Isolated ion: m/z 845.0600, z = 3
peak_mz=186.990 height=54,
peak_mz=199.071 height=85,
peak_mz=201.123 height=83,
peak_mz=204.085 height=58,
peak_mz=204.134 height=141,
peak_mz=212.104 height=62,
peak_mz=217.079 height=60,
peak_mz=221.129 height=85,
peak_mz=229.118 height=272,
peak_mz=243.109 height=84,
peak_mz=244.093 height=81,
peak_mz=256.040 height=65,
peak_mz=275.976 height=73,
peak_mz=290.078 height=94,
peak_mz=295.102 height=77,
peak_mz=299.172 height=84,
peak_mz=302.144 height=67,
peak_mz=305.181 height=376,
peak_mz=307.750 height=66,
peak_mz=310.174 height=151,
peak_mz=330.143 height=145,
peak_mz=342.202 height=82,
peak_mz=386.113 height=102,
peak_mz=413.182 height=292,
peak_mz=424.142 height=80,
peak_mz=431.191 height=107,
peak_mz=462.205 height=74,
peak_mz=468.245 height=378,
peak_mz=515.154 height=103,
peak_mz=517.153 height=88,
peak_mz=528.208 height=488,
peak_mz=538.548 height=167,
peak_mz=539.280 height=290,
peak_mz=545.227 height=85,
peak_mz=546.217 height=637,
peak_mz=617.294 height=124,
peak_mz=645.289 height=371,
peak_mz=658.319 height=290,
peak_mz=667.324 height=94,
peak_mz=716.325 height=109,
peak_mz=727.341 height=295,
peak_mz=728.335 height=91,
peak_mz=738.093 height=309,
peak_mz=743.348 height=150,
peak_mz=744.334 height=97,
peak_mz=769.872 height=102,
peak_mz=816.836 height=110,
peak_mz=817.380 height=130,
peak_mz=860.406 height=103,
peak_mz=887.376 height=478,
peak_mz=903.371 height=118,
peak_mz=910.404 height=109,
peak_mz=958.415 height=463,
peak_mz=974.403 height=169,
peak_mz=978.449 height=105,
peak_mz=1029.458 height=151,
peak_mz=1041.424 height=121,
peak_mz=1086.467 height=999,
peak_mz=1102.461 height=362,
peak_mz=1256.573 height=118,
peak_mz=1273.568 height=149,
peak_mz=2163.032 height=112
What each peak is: 204.134 is y2; 305.181 is y3; 468.245 is y4; 539.280 is y5; 727.341 is y7; 887.376 is y8; 958.415 is y9; 1029.458 is y10; 1086.467 is y11; 1256.573 is y13; 978.449 is b10; 330.143 is b3-NH3; 431.191 is b4-NH3; 545.227 is b5-H2O; 546.217 is b5-NH3; 645.289 is b6-NH3; 716.325 is b7-NH3; 817.380 is b8-NH3; 201.123 is SL internal; 243.109 is GQG internal; 299.172 is LGQ internal
Suggested sequence: QAFTDVATGSLGQGLGAAC(cam)GMAYTGK selected as M+1 50% or QAFTDVATGSLGQ(deam)GLGAAC(cam)GMAYTGK 20% or Q(deam)AFTDVATGSLGQGLGAAC(cam)GMAYTGK 20%
Species: Homo sapiens
Neutral mass: 2532.158 Da (M+1 peak)

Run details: The sample was taken from Homo sapiens. Recorded for this sample: material: exosomes (extracellular vesicles) from AML blasts; clinical group: acute myeloid leukemia; method: LC-MS/MS, Q Exactive. The proteins were cleaved with trypsin. For these spectra the fragmentation method was HCD.